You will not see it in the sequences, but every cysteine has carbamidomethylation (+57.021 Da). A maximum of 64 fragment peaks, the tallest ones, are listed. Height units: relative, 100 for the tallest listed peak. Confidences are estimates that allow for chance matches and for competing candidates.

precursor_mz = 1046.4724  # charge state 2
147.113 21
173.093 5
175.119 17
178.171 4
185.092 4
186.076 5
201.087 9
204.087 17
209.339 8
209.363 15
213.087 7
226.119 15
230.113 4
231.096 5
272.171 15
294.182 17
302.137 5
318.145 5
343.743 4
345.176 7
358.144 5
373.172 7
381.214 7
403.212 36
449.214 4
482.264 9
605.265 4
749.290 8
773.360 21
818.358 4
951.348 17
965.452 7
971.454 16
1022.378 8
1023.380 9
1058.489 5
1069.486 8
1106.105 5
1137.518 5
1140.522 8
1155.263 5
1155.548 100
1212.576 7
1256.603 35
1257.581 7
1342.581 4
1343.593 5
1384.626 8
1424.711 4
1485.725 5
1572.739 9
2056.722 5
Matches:
- ATAEFSTQTPSPTPASDMPR (90%)
Chemical formula: C88H138N24O33S
Cleavages seen: 14 of 19
Observed mass: 2090.930 Da
Marked peaks: 173.093 b2, 175.119 y1, 185.092 PS internal, 201.087 AE internal, 226.119 b3-18, 230.113 TQ internal, 272.171 y2, 302.137 TAE internal, 345.176 a4, 373.172 b4, 403.212 y3, 605.265 y5, 773.360 y7, 818.358 b8-18, 971.454 y9, 1058.489 y10, 1137.518 y11-18, 1155.548 y11, 1256.603 y12, 1384.626 y13, 1485.725 y14, 1572.739 y15

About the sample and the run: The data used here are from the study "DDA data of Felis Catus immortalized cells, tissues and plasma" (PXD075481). The sample was prepared from Felis catus. Digestion of the proteins employed trypsin. The mass spectrometer used was Q Exactive HF, with HCD as the fragmentation method.